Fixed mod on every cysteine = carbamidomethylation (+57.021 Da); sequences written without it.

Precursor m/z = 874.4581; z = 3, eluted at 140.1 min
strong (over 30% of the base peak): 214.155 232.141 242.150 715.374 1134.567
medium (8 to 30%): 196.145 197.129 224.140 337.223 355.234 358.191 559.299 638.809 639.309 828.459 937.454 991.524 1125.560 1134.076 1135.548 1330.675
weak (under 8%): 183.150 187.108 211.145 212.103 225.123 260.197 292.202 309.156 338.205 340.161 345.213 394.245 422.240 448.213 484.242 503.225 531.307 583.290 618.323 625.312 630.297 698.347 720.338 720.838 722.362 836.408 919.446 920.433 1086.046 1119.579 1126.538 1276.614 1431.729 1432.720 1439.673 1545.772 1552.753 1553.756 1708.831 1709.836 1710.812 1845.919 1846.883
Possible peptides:
1) QLIPPNLHYNTPNQYIPGLTDGR 0.99
PTMs: none
Chemical formula: C118H181N33O35
Calculated monoisotopic mass: 2620.3398 Da
Matched intensity: 66%
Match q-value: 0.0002
Organism: Caenorhabditis elegans
Observed mass: 2620.352 Da
Stretches of unproven order: Q1-L2, P4-H8, P12-N13, G18-L19, T20-D21, G22-R23
Fragment ions: {"int IP-CO": 183.150, "int IP": 211.145, "int PN": 212.103, "a2": 214.155, "b2-H2O": 224.140, "b2-NH3": 225.123, "y2": 232.141, "b2": 242.150, "int PPN": 309.156, "b3-H2O": 337.223, "b3-NH3": 338.205, "int PNQ": 340.161, "b3": 355.234, "y7++": 358.191, "int IPPN": 422.240, "y4": 448.213, "int PGLTD": 484.242, "int PNQY": 503.225, "int PPNLH": 559.299, "y6": 618.323, "int PNLHY": 625.312, "y7-NH3": 698.347, "y7": 715.374, "int PPNLHY": 722.362, "y8": 828.459, "y9": 991.524, "y10": 1119.579, "y20-NH3++": 1125.560, "y12": 1330.675, "y13": 1431.729, "y13 M+1": 1432.720, "y14": 1545.772, "y15": 1708.831, "y15 M+1": 1709.836}

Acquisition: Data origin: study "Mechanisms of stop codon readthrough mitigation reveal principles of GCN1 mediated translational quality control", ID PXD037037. Organisms in this study: Caenorhabditis elegans and Homo sapiens. Digest: trypsin. Precursors were fragmented using HCD; instrument: Q Exactive HF.